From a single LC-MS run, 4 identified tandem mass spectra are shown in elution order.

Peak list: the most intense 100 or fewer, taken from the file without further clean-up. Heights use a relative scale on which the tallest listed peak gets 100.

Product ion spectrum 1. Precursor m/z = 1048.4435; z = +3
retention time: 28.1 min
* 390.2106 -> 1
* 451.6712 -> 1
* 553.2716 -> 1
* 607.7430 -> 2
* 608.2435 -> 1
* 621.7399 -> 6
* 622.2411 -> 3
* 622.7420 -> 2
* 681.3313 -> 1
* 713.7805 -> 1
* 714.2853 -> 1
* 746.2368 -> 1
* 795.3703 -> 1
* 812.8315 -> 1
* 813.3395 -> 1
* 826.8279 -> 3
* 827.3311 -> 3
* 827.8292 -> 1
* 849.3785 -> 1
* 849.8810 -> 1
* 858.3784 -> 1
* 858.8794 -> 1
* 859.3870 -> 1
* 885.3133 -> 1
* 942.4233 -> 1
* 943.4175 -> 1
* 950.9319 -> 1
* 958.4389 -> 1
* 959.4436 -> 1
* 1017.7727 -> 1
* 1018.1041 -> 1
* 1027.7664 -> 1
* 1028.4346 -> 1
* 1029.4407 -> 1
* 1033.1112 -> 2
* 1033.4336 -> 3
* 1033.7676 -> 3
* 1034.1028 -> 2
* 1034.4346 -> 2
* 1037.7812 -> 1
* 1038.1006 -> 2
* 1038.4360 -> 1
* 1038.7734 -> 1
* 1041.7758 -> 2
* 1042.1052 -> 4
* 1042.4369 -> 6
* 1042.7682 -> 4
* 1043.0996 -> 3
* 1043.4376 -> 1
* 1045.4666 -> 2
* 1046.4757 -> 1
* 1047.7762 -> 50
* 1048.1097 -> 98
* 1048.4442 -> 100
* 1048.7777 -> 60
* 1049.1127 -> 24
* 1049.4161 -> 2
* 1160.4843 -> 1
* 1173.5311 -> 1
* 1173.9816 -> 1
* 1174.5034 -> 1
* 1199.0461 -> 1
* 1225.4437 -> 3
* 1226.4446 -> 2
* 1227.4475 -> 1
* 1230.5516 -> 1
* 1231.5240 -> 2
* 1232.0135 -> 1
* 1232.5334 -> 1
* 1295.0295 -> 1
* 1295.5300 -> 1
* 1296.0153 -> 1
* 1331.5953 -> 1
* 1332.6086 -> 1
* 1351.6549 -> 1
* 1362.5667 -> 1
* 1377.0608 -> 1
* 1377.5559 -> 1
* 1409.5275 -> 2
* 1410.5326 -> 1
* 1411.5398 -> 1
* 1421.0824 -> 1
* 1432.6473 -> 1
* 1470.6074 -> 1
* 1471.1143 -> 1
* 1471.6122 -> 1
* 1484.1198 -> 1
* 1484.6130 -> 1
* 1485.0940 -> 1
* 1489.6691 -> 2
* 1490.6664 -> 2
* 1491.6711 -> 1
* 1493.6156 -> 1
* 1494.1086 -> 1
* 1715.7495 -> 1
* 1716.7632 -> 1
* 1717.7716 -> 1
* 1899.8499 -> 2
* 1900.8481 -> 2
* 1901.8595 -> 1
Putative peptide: (ac)-C(cam)DNC(cam)RRPGGEPSPEGTTGQSYNQYSQR, 99%
Modified residues: acetylation on the N-terminus, carbamidomethylation on C1 and carbamidomethylation on C4; Chemical formula: C125H191N43O49S2; Calculated mass: 3142.3217 Da; Precursor error: -4.1 ppm; Bonds covered: 15 of 26; Stretches of unproven order: C1-E10, P11-S12, P13-E14
Marked peaks: 390.2106 y3, 553.2716 y4, 681.3313 y5, 795.3703 y6, 958.4389 y7, 1045.4666 y8, 1173.5311 y9, 1230.5516 y10, 1331.5953 y11, 1432.6473 y12, 1489.6691 y13, 1715.7495 y15, 858.3784 y15++, 1899.8499 y17, 1296.0153 b23++, 1421.0824 b25++, 1485.0940 b26++, 1028.4346 y8-NH3, 849.3785 y15-H2O++, 1048.4442 prec+++, 849.8810 y15-H2O++ 13C, 858.8794 y15++ 13C, 859.3870 y15++ 13C2, 959.4436 y7 13C, 1029.4407 y8-NH3 13C, 1046.4757 y8 13C, 1048.7777 prec+++ 13C, 1049.1127 prec+++ 13C2, 1332.6086 y11 13C, 1490.6664 y13 13C, 1491.6711 y13 13C2, 1716.7632 y15 13C, 1717.7716 y15 13C2, 1900.8481 y17 13C, 1901.8595 y17 13C2

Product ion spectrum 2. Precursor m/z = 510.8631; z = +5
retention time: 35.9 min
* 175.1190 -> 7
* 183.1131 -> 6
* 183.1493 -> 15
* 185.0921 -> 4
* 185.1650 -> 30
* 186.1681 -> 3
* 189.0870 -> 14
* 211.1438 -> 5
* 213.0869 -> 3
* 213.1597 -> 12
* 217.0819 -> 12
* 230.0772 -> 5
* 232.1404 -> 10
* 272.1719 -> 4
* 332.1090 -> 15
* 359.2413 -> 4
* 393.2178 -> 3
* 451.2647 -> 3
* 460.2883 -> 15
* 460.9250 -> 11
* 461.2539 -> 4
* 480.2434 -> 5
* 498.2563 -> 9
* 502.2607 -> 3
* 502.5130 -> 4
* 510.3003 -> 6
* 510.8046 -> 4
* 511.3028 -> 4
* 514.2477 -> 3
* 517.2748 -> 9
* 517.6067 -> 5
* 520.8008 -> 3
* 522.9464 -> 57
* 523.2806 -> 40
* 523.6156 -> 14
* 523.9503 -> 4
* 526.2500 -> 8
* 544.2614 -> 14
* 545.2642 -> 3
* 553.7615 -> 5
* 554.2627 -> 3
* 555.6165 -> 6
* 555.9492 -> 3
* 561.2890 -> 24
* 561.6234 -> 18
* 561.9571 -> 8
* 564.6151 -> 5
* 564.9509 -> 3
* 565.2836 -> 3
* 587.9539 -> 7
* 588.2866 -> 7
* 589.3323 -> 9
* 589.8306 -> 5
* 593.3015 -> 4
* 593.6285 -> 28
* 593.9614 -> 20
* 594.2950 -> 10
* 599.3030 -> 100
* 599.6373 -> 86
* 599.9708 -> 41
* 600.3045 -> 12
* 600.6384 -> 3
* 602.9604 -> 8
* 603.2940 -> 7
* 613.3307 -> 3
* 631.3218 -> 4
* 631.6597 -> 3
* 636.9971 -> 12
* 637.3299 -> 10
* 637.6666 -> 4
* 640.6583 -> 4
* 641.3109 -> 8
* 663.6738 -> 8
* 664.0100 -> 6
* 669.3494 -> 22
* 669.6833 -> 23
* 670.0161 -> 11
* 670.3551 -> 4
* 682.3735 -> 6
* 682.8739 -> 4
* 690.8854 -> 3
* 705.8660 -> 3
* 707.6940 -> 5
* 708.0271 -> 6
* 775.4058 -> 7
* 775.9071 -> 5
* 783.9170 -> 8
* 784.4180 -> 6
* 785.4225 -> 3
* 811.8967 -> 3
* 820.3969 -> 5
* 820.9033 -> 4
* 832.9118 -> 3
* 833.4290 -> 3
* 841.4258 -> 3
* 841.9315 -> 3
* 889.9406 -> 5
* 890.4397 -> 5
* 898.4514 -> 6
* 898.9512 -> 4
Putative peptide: LVSEDPINDGEWHRVTALREGR via the M+1 peak, 90%
Modified residues: none; Chemical formula: C109H173N35O36; Calculated mass: 2548.2782 Da; Bonds covered: 11 of 21; Stretches of unproven order: L1-V2, S3-E4, G10-E11, W12-R14, V15-E20
Marked peaks: 175.1190 y1, 232.1404 y2, 451.2647 y8++, 690.8854 y11++, 460.9250 y11+++, 783.9170 y13++, 522.9464 y13+++, 841.4258 y14++, 561.2890 y14+++, 898.4514 y15++, 599.3030 y15+++, 636.9971 y16+++, 669.3494 y17+++, 707.6940 y18+++, 213.1597 b2, 544.2614 b5, 641.3109 b6, 393.2178 y7-NH3++, 520.8008 y9-NH3++, 589.3323 y10-NH3++, 682.3735 y11-NH3++, 775.4058 y13-NH3++, 832.9118 y14-NH3++, 889.9406 y15-NH3++, 526.2500 b5-H2O, 185.1650 a2, 183.1493 PI-CO internal, 185.0921 DP-CO internal, 189.0870 SE-CO internal, 211.1438 PI internal, 213.0869 DP internal, 217.0819 SE internal, 230.0772 ND internal, 332.1090 SED internal, 480.2434 WHR internal, 186.1681 a2 13C, 523.2806 y13+++ 13C, 523.6156 y13+++ 13C2, 523.9503 y13+++ 13C3, 545.2642 b5 13C, 561.6234 y14+++ 13C, 561.9571 y14+++ 13C2, 589.8306 y10-NH3++ 13C, 599.6373 y15+++ 13C, 599.9708 y15+++ 13C2, 600.3045 y15+++ 13C3, 637.3299 y16+++ 13C, 637.6666 y16+++ 13C2, 669.6833 y17+++ 13C, 670.0161 y17+++ 13C2, 670.3551 y17+++ 13C3, 682.8739 y11-NH3++ 13C, 708.0271 y18+++ 13C, 775.9071 y13-NH3++ 13C, 784.4180 y13++ 13C, 841.9315 y14++ 13C, 890.4397 y15-NH3++ 13C, 898.9512 y15++ 13C

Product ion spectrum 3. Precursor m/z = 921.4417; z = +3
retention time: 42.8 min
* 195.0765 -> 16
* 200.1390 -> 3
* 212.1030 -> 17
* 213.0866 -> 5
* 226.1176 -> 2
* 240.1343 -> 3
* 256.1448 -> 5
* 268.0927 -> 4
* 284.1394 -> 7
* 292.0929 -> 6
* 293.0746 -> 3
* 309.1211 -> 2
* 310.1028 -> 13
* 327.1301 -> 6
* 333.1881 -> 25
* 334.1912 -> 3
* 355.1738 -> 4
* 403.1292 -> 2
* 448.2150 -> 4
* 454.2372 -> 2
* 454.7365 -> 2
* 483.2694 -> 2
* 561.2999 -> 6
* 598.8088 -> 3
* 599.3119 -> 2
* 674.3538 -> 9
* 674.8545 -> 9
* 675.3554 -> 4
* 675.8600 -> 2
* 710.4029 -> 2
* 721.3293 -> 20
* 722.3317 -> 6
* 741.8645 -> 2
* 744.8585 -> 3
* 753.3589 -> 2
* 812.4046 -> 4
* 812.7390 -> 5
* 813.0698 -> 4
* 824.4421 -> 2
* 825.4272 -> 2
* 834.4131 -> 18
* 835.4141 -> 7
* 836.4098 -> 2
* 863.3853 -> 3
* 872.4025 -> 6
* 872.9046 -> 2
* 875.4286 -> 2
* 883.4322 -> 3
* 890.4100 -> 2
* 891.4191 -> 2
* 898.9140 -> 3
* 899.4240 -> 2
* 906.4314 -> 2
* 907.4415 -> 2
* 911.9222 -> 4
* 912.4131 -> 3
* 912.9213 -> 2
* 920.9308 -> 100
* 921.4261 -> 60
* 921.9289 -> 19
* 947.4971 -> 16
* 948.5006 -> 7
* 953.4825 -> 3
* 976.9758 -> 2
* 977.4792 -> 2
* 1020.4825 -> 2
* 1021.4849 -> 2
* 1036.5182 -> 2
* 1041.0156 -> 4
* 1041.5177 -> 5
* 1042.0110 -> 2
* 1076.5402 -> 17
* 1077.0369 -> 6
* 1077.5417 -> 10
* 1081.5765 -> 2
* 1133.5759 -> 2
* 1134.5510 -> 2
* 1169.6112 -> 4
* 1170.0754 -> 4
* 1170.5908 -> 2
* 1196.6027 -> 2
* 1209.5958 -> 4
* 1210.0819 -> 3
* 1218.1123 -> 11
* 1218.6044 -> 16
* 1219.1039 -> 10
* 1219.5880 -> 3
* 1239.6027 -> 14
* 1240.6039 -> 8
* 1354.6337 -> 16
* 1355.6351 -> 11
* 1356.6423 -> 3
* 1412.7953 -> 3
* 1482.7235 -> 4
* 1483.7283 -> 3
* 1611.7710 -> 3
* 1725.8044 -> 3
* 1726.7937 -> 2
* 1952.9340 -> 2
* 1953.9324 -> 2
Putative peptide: NPDPWAKNLNEKDYELLC(cam)LDGTR via the M+1 peak, 90%
Modified residues: carbamidomethylation on C18; Chemical formula: C120H185N33O40S; Calculated mass: 2760.3177 Da; Bonds covered: 16 of 22; Stretches of unproven order: N1-P2, P4-A6, N8-L9, G21-R23
Marked peaks: 333.1881 y3, 448.2150 y4, 561.2999 y5, 721.3293 y6, 834.4131 y7, 947.4971 y8, 1076.5402 y9, 1239.6027 y10, 1354.6337 y11, 1482.7235 y12, 741.8645 y12++, 1611.7710 y13, 1725.8044 y14, 1952.9340 y16, 976.9758 y16++, 1041.0156 y17++, 1218.1123 y20++, 812.4046 y20+++, 212.1030 b2, 327.1301 b3, 1036.5182 b9, 1209.5958 y20-NH3++, 195.0765 b2-NH3, 309.1211 b3-H2O, 310.1028 b3-NH3, 753.3589 b13-NH3++, 898.9140 b15-H2O++, 200.1390 AK internal, 213.0866 PD internal, 256.1448 PW-CO internal, 284.1394 PW internal, 355.1738 PWA internal, 483.2694 PWAK internal, 710.4029 PWAKNL internal, 334.1912 y3 13C, 722.3317 y6 13C, 812.7390 y20+++ 13C, 813.0698 y20+++ 13C2, 835.4141 y7 13C, 836.4098 y7 13C2, 948.5006 y8 13C, 977.4792 y16++ 13C, 1041.5177 y17++ 13C, 1042.0110 y17++ 13C2, 1077.5417 y9 13C, 1218.6044 y20++ 13C, 1219.1039 y20++ 13C2, 1240.6039 y10 13C, 1355.6351 y11 13C, 1356.6423 y11 13C2, 1483.7283 y12 13C, 1726.7937 y14 13C, 1953.9324 y16 13C

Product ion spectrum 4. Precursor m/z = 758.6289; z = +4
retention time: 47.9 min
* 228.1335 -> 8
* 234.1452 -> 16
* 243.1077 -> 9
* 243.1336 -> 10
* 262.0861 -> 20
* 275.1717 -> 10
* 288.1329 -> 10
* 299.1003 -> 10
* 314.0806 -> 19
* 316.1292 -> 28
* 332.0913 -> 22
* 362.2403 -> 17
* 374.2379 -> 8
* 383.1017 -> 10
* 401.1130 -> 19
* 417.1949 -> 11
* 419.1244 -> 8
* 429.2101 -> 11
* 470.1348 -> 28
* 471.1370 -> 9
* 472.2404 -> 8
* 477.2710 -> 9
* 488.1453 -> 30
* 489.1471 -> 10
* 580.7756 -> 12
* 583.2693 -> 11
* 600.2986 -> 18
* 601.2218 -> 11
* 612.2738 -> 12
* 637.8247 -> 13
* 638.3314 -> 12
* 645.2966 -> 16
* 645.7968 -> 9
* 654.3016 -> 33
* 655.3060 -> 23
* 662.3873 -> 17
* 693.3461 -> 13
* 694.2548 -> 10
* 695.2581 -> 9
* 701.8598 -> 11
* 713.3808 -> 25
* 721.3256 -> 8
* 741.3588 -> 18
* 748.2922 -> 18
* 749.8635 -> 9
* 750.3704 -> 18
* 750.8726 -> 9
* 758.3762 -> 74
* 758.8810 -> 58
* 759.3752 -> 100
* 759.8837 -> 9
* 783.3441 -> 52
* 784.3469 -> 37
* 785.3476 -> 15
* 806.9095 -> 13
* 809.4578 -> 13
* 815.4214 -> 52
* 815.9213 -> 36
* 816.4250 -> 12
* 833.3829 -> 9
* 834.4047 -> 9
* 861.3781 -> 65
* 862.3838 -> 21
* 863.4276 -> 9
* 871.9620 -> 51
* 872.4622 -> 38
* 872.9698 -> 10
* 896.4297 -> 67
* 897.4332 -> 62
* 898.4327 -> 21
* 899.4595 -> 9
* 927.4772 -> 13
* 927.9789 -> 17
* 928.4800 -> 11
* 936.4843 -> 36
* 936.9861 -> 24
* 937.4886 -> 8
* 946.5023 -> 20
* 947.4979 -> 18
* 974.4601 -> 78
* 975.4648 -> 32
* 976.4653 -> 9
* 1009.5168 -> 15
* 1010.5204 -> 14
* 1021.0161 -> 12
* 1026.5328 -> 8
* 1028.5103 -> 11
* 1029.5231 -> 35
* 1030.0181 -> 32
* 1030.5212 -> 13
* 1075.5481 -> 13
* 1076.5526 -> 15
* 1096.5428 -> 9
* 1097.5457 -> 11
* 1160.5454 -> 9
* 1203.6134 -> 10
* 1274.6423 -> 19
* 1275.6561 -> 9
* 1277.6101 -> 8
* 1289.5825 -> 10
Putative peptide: (carb)-SMGGKEDLIWELLNQAQEHFGKDKSK, 99%
Modified residues: carbamylation on the N-terminus; Chemical formula: C132H207N37O43S; Calculated mass: 3030.4869 Da; Precursor error: -0.1 ppm; Bonds covered: 17 of 25; Stretches of unproven order: S1-M2, G3-D7, L13-N14, G21-K22, S25-K26
Marked peaks: 234.1452 y2, 362.2403 y3, 477.2710 y4, 662.3873 y6, 809.4578 y7, 946.5023 y8, 1075.5481 y9, 1203.6134 y10, 1274.6423 y11, 637.8247 y11++, 701.8598 y12++, 815.4214 y14++, 871.9620 y15++, 936.4843 y16++, 1029.5231 y17++, 262.0861 b2, 748.2922 b7, 861.3781 b8, 974.4601 b9, 1160.5454 b10, 580.7756 b10++, 1289.5825 b11, 645.2966 b11++, 693.3461 y12-NH3++, 750.3704 y13-NH3++, 806.9095 y14-NH3++, 927.4772 y16-H2O++, 927.9789 y16-NH3++, 1021.0161 y17-NH3++, 749.8635 b13-NH3++, 833.3829 a8, 228.1335 LN internal, 243.1077 NQ internal, 243.1336 EL internal, 288.1329 WE-CO internal, 316.1292 WE internal, 429.2101 IWE internal, 638.3314 y11++ 13C, 645.7968 b11++ 13C, 750.8726 y13-NH3++ 13C, 815.9213 y14++ 13C, 816.4250 y14++ 13C2, 862.3838 b8 13C, 872.4622 y15++ 13C, 872.9698 y15++ 13C2, 928.4800 y16-NH3++ 13C, 936.9861 y16++ 13C, 937.4886 y16++ 13C2, 947.4979 y8 13C, 975.4648 b9 13C, 976.4653 b9 13C2, 1030.0181 y17++ 13C, 1030.5212 y17++ 13C2, 1076.5526 y9 13C, 1275.6561 y11 13C

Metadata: Species: Homo sapiens. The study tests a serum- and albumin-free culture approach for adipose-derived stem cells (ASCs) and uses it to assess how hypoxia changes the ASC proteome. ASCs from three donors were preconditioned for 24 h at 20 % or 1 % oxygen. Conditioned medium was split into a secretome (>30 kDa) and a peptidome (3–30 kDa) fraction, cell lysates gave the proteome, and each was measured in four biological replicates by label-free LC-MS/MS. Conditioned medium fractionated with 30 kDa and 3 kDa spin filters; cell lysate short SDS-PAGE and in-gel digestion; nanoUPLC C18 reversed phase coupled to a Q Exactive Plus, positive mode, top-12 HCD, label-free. Conditions of this sample: strain: primary adipose-derived stem cells; medium: StemPro E8 serum- and albumin-free medium; time: 24 h preconditioning; method: nanoUPLC C18 reversed phase, Q Exactive Plus, positive mode, label-free. Proteins were digested with trypsin. MS2 fragmentation method: HCD.